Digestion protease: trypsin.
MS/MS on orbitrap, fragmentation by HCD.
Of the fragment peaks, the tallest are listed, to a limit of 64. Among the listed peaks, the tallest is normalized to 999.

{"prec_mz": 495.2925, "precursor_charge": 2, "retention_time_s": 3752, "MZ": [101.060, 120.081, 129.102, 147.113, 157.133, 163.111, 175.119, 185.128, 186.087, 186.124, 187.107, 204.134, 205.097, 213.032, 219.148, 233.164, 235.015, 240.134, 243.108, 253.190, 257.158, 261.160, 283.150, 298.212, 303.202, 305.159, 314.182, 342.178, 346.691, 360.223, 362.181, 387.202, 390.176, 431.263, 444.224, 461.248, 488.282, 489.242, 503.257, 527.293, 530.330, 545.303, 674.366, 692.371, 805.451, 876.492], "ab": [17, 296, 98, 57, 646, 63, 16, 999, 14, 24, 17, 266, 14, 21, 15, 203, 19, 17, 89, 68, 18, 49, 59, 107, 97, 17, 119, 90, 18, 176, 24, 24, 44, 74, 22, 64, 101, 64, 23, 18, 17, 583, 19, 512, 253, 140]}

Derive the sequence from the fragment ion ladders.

From precursor m/z 495.2925 and charge 2+, the neutral mass comes to 988.570 Da.

y-ion series, C-terminus onward, starting at 19.018 (water plus a proton):
y1 147.113: +128.095 = K
y2 204.134: +57.021 = G
y3 303.202: +99.068 = V
y4 360.223: +57.021 = G
y5 431.263: +71.040 = A
y6 488.282: +57.019 = G
y7 545.303: +57.021 = G
y8 692.371: +147.068 = F
y9 805.451: +113.080 = L/I
y10 876.492: +71.041 = A
The last y ion falls 113.09 short of MH+, which corresponds to L/I

b series (read from the N-terminus; start 1.007, a proton):
b2 185.128: +184.121 = perhaps A + L/I (order unknown)
b3 298.212: +113.084 = L/I

With a calculated mass of 988.571 Da, IALFGGAGVGK is the matched peptide. Caveat: nothing in these steps tells L from I.

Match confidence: 0.99
Annotation: 147.113 is y1 | 204.134 is y2 | 303.202 is y3 | 360.223 is y4 | 431.263 is y5 | 488.282 is y6 | 545.303 is y7 | 692.371 is y8 | 346.691 is y8^2+ | 805.451 is y9 | 876.492 is y10 | 185.128 is b2 | 298.212 is b3 | 129.102 is y1-H2O | 186.124 is y2-H2O | 187.107 is y2-NH3 | 157.133 is a2 | 186.087 is GGA internal | 205.097 is FG internal | 233.164 is LF-CO internal | 243.108 is GGAG internal | 261.160 is LF internal | 120.081 is imm(F)